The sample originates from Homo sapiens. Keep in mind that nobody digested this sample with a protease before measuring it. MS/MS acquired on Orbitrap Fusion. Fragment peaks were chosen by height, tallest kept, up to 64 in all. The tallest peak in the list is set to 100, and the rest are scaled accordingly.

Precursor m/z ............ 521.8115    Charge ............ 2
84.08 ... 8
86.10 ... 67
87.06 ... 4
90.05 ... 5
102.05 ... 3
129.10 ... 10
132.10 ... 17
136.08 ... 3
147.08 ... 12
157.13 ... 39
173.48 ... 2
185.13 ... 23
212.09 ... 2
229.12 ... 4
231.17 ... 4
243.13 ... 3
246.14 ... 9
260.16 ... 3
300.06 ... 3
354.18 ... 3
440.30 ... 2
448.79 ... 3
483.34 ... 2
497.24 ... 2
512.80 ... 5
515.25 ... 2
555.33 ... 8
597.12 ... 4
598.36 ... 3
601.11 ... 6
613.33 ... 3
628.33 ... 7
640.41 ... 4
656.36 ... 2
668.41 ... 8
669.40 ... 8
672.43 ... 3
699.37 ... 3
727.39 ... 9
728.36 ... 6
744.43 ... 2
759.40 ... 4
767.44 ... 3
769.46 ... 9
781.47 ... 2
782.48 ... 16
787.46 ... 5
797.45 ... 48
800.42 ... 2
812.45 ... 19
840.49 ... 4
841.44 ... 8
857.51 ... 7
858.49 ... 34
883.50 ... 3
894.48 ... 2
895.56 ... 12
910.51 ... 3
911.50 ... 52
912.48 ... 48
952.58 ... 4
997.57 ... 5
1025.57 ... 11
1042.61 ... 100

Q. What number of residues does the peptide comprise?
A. It has 10 residues.

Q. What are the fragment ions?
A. y(1) +L at 132.10, y(2) +V at 231.17, y(6) at 672.43, y(7) +D at 787.46, y(8) +A at 858.49, b(2) +AL at 185.13, b(6) at 628.33, b(7) +A at 699.37, b(8) +L at 812.45, y(8)-H2O at 840.49, a(2) at 157.13, precursor at 1042.61, K-NH3 immonium at 84.08, L/I immonium at 86.10, E immonium at 102.05

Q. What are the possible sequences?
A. ALADEKALVL [almost certain]
Apparently also in the isolation window: AIVRDLENL [z=2] - y(2) at 246.14, b(4) at 440.30, b(5) at 555.33, b(6) at 668.41, y(6) at 759.40, b(7) at 797.45